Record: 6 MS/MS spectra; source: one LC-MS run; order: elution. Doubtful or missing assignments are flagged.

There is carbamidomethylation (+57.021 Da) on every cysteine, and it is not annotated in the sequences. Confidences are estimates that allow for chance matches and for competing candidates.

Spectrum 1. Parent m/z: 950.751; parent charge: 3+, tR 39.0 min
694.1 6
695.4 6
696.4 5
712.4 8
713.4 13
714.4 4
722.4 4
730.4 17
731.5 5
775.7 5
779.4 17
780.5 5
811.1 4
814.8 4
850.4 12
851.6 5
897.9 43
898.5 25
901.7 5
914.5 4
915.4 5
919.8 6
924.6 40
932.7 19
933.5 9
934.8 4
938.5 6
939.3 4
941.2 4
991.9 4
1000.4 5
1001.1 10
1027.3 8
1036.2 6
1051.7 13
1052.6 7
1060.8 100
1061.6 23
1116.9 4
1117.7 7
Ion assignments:
y8: 722.4
y9: 779.4
y10: 850.4
y17++: 811.1
y22++: 1060.8
b7: 730.4
y22-H2O++: 1051.7
b7-H2O: 712.4
b7-NH3: 713.4
b7-NH3 isotope: 714.4
b7 isotope: 731.5
y9 isotope: 780.5
y10 isotope: 851.6
Top hit: ENQGSTLPGSEEASQQENLAGGDSGSDGK at M+1
How sure: 85%
Also possible: none

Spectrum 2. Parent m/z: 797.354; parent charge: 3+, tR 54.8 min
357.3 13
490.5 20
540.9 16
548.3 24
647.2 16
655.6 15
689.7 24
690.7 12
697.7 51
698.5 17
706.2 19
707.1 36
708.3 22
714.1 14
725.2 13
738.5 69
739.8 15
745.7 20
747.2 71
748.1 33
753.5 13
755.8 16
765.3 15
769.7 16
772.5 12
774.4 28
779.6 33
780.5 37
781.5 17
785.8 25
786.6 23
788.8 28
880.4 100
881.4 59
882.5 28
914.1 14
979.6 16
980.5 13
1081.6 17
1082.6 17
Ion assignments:
y4: 548.3
y6: 765.3
y7: 880.4
y8: 979.6
y8++: 490.5
y9++: 540.9
y17++: 1081.6
b11++: 706.2
b12++: 755.8
y7 isotope: 881.4
Top hit: EVYQYM[+15.9949]HETITVN[+0.9840]GCPEFR
How sure: 90%
Also possible: none

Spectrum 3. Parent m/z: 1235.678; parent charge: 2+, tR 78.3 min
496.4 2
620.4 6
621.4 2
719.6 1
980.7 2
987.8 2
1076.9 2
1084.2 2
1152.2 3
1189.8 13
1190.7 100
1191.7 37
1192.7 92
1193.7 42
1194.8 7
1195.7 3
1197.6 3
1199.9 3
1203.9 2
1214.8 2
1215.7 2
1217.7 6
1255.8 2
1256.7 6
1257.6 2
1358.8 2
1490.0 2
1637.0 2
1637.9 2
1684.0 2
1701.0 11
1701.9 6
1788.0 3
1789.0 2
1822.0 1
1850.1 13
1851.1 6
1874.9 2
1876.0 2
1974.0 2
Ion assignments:
y6: 620.4
y7: 719.6
y16: 1701.0
y17: 1788.0
b5: 496.4
b15: 1490.0
b16: 1637.0
b18: 1850.1
y6 isotope: 621.4
b16 isotope: 1637.9
y16 isotope: 1701.9
y17 isotope: 1789.0
b18 isotope: 1851.1
Top hit: GLIVIVSSPGGLQHMFNVPYGVGK at M+1
How sure: 90%
Also possible: none

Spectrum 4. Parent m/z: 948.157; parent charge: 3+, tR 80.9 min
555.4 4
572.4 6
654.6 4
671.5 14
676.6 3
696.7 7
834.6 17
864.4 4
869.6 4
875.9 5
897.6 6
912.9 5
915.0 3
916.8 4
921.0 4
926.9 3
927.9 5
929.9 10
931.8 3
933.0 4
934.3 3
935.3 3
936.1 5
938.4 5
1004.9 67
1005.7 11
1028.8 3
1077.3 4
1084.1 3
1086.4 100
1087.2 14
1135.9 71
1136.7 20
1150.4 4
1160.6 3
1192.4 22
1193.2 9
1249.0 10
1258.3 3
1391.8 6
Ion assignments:
y16++: 927.9
y18++: 1004.9
y19++: 1086.4
y20++: 1135.9
y21++: 1192.4
y22++: 1249.0
b5: 572.4
b6: 671.5
b7: 834.6
y12-NH3: 1391.8
b5-NH3: 555.4
Top hit: GCQLLVYPGAFNLTTGPAHWELLQR at M+1
How sure: 50%
Also possible: GCQLLVYPGAFNLTTGPAHWELLQ[+0.9840]R, 20%; GCQLLVYPGAFN[+0.9840]LTTGPAHWELLQR, 15%

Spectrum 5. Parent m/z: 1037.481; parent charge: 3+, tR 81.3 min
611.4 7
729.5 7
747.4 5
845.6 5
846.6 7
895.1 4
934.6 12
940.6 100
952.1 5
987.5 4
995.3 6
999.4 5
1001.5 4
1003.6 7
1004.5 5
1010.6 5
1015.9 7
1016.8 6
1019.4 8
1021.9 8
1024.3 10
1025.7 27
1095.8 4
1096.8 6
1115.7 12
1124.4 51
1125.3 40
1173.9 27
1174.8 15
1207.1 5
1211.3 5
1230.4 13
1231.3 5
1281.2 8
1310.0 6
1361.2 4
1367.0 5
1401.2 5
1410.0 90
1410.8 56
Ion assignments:
y8: 1024.3
y14++: 895.1
y17++: 1095.8
y18++: 1124.4
y19++: 1173.9
y20++: 1230.4
y21++: 1281.2
y22++: 1361.2
y23++: 1410.0
y23+++: 940.6
y18-H2O++ or y18-NH3++: 1115.7
Top hit: QYPCTLVGTWN[+0.9840]TWYGEQDQAVHLWR at M+1
How sure: 65%
Also possible: Q[+0.9840]YPCTLVGTWNTWYGEQDQ[+0.9840]AVHLWR, 10%; Q[+0.9840]YPCTLVGTWN[+0.9840]TWYGEQDQAVHLWR, 5%

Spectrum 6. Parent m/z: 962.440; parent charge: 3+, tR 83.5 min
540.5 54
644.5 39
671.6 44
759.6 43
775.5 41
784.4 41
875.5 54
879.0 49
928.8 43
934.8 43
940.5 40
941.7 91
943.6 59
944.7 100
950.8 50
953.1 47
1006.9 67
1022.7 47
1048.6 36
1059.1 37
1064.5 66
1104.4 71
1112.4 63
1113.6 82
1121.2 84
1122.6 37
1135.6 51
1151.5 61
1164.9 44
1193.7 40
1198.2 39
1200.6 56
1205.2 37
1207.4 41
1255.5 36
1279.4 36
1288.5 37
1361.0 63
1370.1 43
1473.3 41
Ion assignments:
y4: 540.5
y7: 875.5
y8: 1022.7
y9: 1151.5
y19++: 1064.5
b6: 644.5
b9: 944.7
b25++: 1370.1
b22-H2O++: 1164.9
Top hit: GMWGLVNN[+0.9840]AGISTFGEVEFTSM[+15.9949]ETYK
How sure: 45%
Also possible: GMWGLVNNAGISTFGEVEFTSM[+15.9949]ETYK at M+1, 25%; GMWGLVN[+0.9840]NAGISTFGEVEFTSM[+15.9949]ETYK, 15%

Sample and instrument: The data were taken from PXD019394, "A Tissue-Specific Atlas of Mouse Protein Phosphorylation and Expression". The sample material stems from Mus musculus. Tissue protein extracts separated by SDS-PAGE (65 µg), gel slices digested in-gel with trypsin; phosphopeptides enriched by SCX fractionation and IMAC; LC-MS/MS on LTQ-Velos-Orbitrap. Conditions of this sample: run type: fraction series; material: brain; extract: whole proteome, in-gel tryptic digest; fraction: 10. The digest was prepared with trypsin. Acquired with CID fragmentation. Low-resolution MS/MS; allow 0.5 m/z on fragment masses.